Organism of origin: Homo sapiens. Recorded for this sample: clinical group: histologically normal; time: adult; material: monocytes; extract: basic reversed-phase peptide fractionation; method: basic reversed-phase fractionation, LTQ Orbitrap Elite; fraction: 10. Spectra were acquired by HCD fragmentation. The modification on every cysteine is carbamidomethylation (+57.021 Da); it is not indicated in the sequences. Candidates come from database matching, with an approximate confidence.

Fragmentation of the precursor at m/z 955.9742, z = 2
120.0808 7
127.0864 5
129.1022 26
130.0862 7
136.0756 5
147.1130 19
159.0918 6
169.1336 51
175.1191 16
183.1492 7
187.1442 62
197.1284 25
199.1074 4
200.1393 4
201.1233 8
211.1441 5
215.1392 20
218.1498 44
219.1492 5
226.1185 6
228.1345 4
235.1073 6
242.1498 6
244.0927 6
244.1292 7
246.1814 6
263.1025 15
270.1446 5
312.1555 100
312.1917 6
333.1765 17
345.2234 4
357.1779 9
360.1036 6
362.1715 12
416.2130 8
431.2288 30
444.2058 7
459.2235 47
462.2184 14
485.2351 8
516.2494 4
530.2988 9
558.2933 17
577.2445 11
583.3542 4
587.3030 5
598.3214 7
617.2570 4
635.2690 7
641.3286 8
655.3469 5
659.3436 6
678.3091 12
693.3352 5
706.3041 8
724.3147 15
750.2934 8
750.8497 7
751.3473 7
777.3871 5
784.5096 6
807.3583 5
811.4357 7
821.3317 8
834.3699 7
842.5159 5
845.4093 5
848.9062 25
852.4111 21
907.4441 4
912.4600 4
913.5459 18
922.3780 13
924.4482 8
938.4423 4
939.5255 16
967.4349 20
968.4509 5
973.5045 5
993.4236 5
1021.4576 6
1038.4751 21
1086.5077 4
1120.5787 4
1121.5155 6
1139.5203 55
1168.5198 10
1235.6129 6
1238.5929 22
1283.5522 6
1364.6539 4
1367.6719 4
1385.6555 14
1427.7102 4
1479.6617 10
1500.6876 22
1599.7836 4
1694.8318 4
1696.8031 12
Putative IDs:
- TLPVDFVTADKFDEN(deam)AK - 99%
PTMs: deamidation on N15
Molecular formula: C86H131N19O30
Mass error: +1.5 ppm
Explained intensity: 65%
Observed mass: 1909.934 Da
Order not shown by the fragments: T1-L2
Peak identities: 312.1555 (PVD internal), 187.1442 (a2), 1139.5203 (y10), 459.2235 (PVDF internal), 218.1498 (y2), 129.1022 (y1-H2O), 848.9062 (y15(2+)), 197.1284 (b2-H2O), 1238.5929 (y11), 1500.6876 (y13), 1038.4751 (y9), 852.4111 (y7), 215.1392 (b2), 967.4349 (y8), 147.1130 (y1), 333.1765 (y3), 558.2933 (PVDFV internal), 724.3147 (y6), 263.1025 (DF internal), 1385.6555 (y12), 462.2184 (y4), 362.1715 (VDF internal), 1696.8031 (y15), 577.2445 (y5), 706.3041 (y6-H2O), 416.2130 (TADK internal), 201.1233 (y2-NH3), 751.3473 (y13(2+) iso1), 183.1492 (LP-CO internal), 244.1292 (DK internal), 130.0862 (y1-NH3), 444.2058 (y4-H2O), 120.0808 (imm. F), 750.8497 (y13(2+)), 659.3436 (b12-NH3(2+)), 235.1073 (DF-CO internal), 1021.4576 (y9-NH3), 360.1036 (DEN(deam) internal), 312.1917 (b3), 1121.5155 (y10-H2O), 655.3469 (b6-H2O), 693.3352 (y12(2+)), 211.1441 (LP internal), 200.1393 (y2-H2O)